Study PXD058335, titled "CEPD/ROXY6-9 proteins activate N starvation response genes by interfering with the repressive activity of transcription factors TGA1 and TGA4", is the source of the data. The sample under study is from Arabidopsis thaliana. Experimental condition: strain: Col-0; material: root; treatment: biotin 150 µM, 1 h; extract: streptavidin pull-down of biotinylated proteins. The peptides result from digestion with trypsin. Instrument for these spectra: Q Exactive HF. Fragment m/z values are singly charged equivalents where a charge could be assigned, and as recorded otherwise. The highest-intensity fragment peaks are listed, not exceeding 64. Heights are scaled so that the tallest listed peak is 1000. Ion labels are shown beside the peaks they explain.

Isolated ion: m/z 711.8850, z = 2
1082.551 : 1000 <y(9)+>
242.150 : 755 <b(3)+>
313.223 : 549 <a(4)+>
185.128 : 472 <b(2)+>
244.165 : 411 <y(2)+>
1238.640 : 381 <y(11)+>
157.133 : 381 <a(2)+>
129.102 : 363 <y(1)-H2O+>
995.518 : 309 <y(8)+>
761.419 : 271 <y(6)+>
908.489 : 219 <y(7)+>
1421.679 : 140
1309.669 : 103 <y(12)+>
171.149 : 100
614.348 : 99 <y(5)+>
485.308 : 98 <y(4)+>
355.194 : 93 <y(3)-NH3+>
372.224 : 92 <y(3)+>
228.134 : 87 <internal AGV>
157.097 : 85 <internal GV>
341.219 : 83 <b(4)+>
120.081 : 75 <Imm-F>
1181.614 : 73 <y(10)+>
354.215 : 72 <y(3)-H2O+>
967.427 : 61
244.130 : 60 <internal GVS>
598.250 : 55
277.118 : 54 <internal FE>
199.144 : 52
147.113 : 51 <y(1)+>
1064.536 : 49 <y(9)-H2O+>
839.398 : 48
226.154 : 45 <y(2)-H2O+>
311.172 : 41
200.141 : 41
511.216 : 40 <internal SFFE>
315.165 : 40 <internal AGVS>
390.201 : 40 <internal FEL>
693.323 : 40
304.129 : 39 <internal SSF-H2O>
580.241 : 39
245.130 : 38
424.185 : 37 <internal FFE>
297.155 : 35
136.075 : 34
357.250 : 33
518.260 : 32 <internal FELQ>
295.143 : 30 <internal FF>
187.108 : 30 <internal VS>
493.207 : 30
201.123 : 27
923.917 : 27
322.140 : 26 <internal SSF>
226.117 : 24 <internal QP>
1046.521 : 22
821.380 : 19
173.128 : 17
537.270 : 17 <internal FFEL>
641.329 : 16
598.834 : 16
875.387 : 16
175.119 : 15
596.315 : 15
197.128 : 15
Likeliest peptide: LAGVSSFFELQPK
Confidence: 99%
Precursor mass error: -0.0 ppm | Share of listed intensity explained: 87% | Stretches of unproven order: none